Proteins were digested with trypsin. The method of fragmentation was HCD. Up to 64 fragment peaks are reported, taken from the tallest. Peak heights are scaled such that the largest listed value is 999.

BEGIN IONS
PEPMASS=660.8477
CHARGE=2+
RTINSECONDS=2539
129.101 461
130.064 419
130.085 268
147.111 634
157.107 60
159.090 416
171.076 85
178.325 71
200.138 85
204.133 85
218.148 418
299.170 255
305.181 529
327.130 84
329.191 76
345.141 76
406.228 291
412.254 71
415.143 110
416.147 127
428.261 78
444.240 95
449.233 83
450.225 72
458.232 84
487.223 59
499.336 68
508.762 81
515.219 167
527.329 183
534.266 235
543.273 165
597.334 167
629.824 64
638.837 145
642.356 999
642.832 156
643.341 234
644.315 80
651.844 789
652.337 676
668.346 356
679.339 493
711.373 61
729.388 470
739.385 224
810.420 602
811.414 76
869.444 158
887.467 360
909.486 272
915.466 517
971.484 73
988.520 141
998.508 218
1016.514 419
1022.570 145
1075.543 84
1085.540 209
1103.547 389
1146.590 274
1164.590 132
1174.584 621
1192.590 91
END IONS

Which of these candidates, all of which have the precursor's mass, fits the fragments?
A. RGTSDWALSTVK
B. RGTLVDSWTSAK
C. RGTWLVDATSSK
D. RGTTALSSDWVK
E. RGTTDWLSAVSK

B

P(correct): 0.99
Explained peaks: b6 at 642.356; precursor-H2O^2+ at 651.844; precursor-NH3^2+ at 652.337; y1 at 147.111; b11 at 1174.584; y3 at 305.181; b8 at 915.466; y6 at 679.339; b7 at 729.388; y1-H2O at 129.101; b9 at 1016.514; y2 at 218.148; imm(W) at 159.090; b10 at 1103.547; a8 at 887.467; y4 at 406.228; a11 at 1146.590; y1-NH3 at 130.085; b9-H2O at 998.508; b10-H2O at 1085.540; b5 at 527.329; b10-H2O^2+ at 543.273; a9 at 988.520; y11 at 1164.590; y2-H2O at 200.138; b8^2+ at 458.232; b8-H2O^2+ at 449.233; b9^2+ at 508.762; b4 at 428.261; a5 at 499.336; b7-H2O at 711.373